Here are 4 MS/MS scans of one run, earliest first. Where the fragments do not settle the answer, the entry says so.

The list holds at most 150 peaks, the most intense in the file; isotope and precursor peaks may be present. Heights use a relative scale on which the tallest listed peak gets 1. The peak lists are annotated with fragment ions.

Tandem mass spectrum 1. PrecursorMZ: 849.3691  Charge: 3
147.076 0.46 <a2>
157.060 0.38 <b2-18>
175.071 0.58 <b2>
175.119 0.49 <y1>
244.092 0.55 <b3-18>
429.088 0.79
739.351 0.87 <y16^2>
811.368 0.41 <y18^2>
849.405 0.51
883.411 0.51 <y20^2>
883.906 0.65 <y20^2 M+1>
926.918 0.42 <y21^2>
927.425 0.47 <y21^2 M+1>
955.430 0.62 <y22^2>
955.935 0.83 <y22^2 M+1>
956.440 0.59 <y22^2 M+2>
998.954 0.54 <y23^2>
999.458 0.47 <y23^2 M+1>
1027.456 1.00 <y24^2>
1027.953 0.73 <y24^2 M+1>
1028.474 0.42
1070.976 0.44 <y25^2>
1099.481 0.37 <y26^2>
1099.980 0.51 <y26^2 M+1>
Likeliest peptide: SSSSGSGSGSGSGSPSTGSSGSSSSPGARR (very likely, 90%)
Modified residues: none | Source protein: Aspartyl/asparaginyl beta-hydroxylase (Asph, Q8BSY0) | Specificity: one end was not made by the enzyme

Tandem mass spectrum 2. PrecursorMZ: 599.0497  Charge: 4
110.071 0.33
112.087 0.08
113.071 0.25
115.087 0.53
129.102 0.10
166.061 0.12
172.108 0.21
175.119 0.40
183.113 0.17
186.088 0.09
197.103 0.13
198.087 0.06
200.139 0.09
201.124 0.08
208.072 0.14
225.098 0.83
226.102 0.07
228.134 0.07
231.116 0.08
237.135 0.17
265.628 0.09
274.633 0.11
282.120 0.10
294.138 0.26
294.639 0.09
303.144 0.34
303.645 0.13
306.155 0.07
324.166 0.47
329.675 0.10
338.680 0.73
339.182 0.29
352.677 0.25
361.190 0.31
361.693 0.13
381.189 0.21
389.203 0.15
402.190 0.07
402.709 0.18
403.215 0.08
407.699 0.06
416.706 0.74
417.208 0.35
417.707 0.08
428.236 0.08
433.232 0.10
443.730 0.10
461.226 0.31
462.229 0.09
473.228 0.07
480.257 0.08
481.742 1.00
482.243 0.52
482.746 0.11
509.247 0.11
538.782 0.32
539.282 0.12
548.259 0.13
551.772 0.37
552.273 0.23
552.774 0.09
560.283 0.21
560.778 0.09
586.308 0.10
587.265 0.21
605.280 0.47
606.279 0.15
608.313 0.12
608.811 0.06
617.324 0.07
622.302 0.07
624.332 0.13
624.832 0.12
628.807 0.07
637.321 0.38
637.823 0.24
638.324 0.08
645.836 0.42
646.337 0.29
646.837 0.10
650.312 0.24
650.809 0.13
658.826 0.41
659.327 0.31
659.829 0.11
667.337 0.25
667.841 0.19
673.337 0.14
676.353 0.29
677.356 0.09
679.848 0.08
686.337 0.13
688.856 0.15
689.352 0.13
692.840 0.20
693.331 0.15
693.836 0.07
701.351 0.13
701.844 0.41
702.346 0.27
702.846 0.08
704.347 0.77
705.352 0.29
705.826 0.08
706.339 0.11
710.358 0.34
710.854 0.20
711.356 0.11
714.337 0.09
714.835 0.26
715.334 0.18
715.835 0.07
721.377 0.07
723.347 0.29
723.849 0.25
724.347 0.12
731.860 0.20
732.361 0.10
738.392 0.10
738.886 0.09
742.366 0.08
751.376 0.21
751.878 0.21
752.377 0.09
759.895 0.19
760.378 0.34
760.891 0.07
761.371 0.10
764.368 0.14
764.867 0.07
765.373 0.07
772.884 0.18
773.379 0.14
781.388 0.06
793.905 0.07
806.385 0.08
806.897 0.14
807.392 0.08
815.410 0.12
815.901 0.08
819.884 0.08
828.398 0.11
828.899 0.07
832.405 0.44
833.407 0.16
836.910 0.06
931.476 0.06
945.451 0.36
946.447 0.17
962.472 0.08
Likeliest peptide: none found

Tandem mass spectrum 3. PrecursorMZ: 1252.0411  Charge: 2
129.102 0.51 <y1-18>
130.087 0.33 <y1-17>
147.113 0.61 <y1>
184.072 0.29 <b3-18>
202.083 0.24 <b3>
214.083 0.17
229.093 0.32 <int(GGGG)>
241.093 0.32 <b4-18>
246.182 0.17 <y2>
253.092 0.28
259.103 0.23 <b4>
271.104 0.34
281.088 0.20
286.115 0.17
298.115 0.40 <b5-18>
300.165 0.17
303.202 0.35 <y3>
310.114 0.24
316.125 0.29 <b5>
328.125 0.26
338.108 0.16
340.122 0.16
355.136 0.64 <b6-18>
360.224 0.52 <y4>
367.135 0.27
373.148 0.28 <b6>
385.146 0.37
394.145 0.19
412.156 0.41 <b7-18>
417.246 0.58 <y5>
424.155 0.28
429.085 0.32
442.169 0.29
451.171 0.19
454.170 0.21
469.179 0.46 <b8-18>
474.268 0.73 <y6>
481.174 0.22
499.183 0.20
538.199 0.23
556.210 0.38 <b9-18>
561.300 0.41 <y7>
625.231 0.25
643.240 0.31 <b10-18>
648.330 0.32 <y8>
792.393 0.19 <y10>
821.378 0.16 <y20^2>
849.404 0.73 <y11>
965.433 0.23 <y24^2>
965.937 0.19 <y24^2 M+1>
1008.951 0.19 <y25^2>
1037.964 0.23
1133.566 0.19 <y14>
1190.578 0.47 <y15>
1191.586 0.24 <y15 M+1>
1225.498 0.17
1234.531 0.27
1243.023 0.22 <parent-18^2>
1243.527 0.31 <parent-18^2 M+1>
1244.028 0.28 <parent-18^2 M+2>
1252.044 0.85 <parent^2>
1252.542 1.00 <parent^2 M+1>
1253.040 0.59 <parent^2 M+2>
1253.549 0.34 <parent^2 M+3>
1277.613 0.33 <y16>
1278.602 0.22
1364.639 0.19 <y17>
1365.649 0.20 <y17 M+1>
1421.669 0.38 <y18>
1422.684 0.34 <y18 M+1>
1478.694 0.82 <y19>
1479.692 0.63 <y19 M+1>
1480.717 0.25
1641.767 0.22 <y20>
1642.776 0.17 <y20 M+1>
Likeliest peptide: GGSGGGGGSSGGSYGGSSGGGR[Methyl]GGSSSGGGGVK (very likely, 85%) or anything else (long shot, 15%)
Modified residues: methylation on R22 | Source protein: Keratin, type II cytoskeletal 1 (Krt1, P04104)

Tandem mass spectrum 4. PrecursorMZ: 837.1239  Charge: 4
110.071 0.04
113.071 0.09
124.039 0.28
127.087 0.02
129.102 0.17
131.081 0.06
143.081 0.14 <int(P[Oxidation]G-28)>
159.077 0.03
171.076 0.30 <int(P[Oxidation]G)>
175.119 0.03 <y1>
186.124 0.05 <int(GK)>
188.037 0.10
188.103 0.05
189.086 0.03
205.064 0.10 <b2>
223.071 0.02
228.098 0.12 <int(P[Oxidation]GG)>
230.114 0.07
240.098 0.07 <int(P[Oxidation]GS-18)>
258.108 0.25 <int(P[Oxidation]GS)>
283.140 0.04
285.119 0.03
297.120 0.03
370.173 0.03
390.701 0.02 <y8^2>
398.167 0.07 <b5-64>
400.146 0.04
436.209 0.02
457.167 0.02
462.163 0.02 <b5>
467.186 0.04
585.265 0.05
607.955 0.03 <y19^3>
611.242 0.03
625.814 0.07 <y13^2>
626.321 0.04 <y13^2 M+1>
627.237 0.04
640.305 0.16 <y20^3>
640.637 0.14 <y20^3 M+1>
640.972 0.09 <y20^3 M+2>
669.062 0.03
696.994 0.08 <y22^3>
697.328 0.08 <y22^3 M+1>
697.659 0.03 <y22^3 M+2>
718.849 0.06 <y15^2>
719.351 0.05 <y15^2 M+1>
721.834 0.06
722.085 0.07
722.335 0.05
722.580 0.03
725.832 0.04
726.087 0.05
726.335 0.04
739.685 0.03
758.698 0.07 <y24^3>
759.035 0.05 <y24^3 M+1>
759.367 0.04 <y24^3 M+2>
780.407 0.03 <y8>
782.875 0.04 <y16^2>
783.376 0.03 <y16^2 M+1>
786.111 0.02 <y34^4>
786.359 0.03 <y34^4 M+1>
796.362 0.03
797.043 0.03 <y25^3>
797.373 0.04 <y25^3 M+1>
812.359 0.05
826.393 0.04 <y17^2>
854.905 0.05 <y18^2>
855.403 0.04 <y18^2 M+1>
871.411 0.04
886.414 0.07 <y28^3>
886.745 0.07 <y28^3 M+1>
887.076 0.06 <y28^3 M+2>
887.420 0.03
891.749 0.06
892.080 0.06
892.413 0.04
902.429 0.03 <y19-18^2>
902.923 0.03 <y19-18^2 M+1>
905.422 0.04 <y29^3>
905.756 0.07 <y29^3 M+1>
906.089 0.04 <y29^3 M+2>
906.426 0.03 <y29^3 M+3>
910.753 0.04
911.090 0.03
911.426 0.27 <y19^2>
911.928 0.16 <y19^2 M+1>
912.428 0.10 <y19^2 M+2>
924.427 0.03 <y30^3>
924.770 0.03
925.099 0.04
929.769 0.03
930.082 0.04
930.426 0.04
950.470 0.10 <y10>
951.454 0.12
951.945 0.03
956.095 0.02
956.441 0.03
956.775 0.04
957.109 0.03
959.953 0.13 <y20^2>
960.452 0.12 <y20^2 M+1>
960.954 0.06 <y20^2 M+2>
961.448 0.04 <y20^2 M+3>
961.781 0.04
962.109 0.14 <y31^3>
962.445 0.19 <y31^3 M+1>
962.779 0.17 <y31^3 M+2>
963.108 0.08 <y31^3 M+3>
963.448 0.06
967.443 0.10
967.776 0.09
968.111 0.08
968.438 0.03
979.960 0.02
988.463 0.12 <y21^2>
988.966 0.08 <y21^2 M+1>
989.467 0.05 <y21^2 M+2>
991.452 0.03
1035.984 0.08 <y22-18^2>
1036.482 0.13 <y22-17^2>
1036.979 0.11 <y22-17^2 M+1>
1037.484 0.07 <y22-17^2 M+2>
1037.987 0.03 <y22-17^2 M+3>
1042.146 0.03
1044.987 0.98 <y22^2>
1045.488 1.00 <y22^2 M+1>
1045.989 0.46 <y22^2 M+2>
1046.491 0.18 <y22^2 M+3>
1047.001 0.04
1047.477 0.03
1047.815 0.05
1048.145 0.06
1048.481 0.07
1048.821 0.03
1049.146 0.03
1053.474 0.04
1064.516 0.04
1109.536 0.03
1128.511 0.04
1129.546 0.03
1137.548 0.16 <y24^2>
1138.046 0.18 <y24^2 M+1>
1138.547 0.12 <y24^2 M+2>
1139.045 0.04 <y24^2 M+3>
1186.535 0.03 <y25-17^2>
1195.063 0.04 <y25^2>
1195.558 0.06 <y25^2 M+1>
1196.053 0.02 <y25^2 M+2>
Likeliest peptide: GM[Oxidation]P[Oxidation]GSP[Oxidation]GGPGNDGKP[Oxidation]GPP[Oxidation]GSQGESGRP[Oxidation]GPP[Oxidation]GPSGPR (toss-up, 50%) or GM[Oxidation]P[Oxidation]GSP[Oxidation]GGPGNDGKP[Oxidation]GPP[Oxidation]GSQGESGRP[Oxidation]GPPGP[Oxidation]SGPR (long shot, 5%) or GM[Oxidation]P[Oxidation]GSP[Oxidation]GGPGNDGKP[Oxidation]GPP[Oxidation]GSQGESGRP[Oxidation]GPPGPSGP[Oxidation]R (long shot, 5%) or anything else (toss-up, 40%)
Localization is not certain.

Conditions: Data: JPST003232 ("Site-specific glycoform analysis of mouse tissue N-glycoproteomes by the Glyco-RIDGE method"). The sample originates from Mus musculus. Tissue proteins digested, glycopeptides enriched and desialylated (sialidase), optionally fractionated on ODS; analysed on monolithic column nanoLC with LTQ Orbitrap Velos, data-dependent HCD. The sample: material: stomach. The peptides result from digestion with trypsin. Mass spectrometer: LTQ Orbitrap Velos.